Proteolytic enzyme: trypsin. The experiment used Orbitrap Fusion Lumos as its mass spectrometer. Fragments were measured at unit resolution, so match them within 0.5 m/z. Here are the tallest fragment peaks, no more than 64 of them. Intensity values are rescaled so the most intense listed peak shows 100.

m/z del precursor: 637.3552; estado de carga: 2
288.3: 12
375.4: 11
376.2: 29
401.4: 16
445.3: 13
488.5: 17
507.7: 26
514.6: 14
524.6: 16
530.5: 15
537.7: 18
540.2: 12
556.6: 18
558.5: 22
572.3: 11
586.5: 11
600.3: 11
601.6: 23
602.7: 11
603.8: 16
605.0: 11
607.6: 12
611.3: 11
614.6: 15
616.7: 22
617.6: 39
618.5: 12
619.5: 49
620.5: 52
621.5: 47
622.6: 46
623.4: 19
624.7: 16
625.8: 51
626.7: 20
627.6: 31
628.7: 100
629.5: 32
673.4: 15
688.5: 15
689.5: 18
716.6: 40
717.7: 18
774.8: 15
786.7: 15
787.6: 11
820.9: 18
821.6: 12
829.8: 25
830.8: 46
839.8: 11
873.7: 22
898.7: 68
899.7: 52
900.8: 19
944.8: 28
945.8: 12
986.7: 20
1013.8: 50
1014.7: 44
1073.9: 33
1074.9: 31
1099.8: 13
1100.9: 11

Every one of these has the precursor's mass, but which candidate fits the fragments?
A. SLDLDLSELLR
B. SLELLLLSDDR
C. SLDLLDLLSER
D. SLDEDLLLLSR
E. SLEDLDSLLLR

Candidate E.

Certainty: firm, 99%
Fragment annotation: [(288.3, "y2"), (401.4, "y3"), (445.3, "b4"), (514.6, "y4"), (537.7, "y9²⁺"), (558.5, "b5"), (601.6, "y5"), (602.7, "y5 M+1"), (628.7, "prec-H2O²⁺"), (673.4, "b6"), (716.6, "y6"), (717.7, "y6 M+1"), (829.8, "y7"), (873.7, "b8"), (944.8, "y8"), (945.8, "y8 M+1"), (986.7, "b9"), (1073.9, "y9"), (1099.8, "b10")]